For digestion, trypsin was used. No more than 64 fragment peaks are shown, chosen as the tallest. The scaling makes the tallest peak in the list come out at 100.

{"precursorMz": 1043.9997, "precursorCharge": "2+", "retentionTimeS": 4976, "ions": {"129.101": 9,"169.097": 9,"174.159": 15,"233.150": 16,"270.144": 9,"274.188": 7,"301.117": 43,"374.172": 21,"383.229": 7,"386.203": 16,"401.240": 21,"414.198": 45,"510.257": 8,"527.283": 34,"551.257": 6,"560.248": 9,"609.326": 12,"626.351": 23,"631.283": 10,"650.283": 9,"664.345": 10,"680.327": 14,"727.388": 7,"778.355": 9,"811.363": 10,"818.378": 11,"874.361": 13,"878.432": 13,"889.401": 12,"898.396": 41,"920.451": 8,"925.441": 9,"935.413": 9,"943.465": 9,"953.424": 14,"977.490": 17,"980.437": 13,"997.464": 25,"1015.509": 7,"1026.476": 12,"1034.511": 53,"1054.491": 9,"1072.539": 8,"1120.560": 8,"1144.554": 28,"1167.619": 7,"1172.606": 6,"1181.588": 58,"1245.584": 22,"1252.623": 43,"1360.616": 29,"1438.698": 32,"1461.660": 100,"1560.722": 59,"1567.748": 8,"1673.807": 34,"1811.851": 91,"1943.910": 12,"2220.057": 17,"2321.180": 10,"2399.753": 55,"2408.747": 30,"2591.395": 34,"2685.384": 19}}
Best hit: DANILVTDTFVSMGEEFAK (prob. 99%)
Precursor mass error: -3.8 ppm; Explained intensity: 42%; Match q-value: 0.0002
Identified fragments: 129.101 -> y(1)-18; 301.117 -> b(3); 386.203 -> a(4); 414.198 -> b(4); 510.257 -> b(5)-17; 527.283 -> b(5); 609.326 -> b(6)-17; 626.351 -> b(6); 680.327 -> y(6); 727.388 -> b(7); 811.363 -> y(7); 898.396 -> y(8); 943.465 -> b(9); 977.490 -> y(18)-18^2; 980.437 -> y(9)-17; 997.464 -> y(9); 1072.539 -> b(10)-18; 1245.584 -> y(11); 1360.616 -> y(12); 1461.660 -> y(13); 1560.722 -> y(14); 1673.807 -> y(15)
Another precursor seems to contribute: EFPFEWAFGGTSDTLEVR (2+), giving 274.188 -> y(2); 374.172 -> b(3); 650.283 -> b(5); 1034.511 -> y(10); 1181.588 -> y(11); 1252.623 -> y(12); 1438.698 -> y(13); 1567.748 -> y(14); 1811.851 -> y(16)